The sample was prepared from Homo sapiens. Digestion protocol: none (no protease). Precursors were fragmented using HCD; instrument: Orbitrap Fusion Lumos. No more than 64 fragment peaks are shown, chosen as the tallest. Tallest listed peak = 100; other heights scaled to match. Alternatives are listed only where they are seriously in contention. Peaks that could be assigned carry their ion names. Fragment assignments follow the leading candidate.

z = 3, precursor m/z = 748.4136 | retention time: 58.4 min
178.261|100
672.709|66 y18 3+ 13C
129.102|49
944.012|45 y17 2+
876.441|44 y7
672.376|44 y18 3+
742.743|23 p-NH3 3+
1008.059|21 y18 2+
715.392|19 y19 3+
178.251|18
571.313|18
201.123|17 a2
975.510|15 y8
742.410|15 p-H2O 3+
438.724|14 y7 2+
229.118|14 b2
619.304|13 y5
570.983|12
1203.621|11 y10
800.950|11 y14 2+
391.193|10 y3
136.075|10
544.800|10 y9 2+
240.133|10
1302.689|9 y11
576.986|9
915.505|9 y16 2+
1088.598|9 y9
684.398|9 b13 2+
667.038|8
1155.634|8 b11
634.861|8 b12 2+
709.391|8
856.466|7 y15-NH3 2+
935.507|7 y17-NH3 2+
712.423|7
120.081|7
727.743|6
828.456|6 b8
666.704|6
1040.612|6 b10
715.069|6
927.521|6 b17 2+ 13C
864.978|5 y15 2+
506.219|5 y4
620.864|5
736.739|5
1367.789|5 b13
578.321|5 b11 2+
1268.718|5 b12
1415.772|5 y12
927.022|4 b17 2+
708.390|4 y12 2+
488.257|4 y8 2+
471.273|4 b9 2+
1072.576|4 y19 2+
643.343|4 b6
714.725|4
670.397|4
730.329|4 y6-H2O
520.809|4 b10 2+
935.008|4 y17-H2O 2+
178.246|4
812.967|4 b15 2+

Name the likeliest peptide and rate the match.
VEKGTQGKIVDLVKELDRDT (99%)